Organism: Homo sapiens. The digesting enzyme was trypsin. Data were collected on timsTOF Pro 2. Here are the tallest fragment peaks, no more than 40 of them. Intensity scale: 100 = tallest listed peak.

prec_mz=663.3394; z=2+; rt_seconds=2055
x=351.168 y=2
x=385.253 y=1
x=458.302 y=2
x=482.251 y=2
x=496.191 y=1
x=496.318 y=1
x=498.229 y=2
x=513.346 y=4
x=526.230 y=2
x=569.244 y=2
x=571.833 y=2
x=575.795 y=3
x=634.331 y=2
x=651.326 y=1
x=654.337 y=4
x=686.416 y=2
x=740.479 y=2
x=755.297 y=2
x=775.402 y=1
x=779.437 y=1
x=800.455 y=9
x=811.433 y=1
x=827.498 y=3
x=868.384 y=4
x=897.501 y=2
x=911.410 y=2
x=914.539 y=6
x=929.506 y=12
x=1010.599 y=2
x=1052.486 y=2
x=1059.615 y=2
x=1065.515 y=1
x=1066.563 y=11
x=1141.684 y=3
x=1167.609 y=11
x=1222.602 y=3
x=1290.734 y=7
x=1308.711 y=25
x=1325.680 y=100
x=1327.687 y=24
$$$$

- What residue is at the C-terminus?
  R, arginine.

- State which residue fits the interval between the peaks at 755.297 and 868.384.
  With a residue mass of 113.084, leucine or isoleucine (L/I) matches the gap of 113.087.

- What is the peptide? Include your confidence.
  * SATHENDIALVR (0.99)

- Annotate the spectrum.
  1325.680 → p
929.506 → y8
1167.609 → y10
1066.563 → y9
800.455 → y7
654.337 → p-H2O^2
868.384 → b8
575.795 → y10-NH3^2
755.297 → b7
686.416 → y6
458.302 → y4
1052.486 → b10
526.230 → b5
498.229 → a5

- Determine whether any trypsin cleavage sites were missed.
  Missed sites: 0.

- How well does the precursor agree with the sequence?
  The calculated m/z comes out at 663.3440, for an error of -7.0 ppm.